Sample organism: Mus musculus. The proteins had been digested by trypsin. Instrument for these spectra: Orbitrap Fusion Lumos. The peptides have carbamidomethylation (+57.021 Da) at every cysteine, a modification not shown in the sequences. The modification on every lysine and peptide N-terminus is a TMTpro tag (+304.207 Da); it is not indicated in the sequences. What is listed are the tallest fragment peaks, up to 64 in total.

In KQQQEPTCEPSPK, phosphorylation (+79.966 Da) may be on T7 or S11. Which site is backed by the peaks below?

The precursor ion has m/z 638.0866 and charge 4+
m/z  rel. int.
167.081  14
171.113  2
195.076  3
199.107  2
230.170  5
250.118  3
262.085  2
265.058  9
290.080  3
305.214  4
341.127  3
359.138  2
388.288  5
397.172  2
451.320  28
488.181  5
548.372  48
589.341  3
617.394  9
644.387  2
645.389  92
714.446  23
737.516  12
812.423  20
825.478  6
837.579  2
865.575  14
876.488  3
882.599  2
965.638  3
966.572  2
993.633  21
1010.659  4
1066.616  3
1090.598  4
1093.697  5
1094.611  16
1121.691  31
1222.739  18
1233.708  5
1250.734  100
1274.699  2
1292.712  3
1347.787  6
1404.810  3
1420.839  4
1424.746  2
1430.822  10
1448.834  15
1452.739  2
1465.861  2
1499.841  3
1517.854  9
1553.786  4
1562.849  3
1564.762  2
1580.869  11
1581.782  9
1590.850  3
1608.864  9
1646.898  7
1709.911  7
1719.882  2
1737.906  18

S11 fits y_4 at 812.423, b_7 at 1448.834 and b_9 at 1737.906; the alternative, T7, fails to. Localized to S11: KQQQEPTCEPS[+79.9663]PK.

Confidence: confident, 99%
Fragment annotation: 171.113 -> int PT-CO, 199.107 -> int PT, 262.085 -> int TC, 265.058 -> int PS[+79.9663], 290.080 -> int CE, 305.214 -> tag ion, 341.127 -> int PTC-H2O, 359.138 -> int PTC, 451.320 -> y_1, 488.181 -> int EPTC, 548.372 -> y_2, 617.394 -> y_3-H3PO4, 714.446 -> y_4-H3PO4, 737.516 -> b_1, 812.423 -> y_4, 837.579 -> a_2, 865.575 -> b_2, 965.638 -> a_3, 993.633 -> b_3, 1093.697 -> a_4, 1121.691 -> b_4, 1222.739 -> a_5, 1233.708 -> b_5-NH3, 1250.734 -> b_5, 1347.787 -> b_6, 1420.839 -> a_7, 1430.822 -> b_7-H2O, 1448.834 -> b_7, 1580.869 -> a_8, 1590.850 -> b_8-H2O, 1608.864 -> b_8, 1709.911 -> a_9, 1719.882 -> b_9-H2O, 1737.906 -> b_9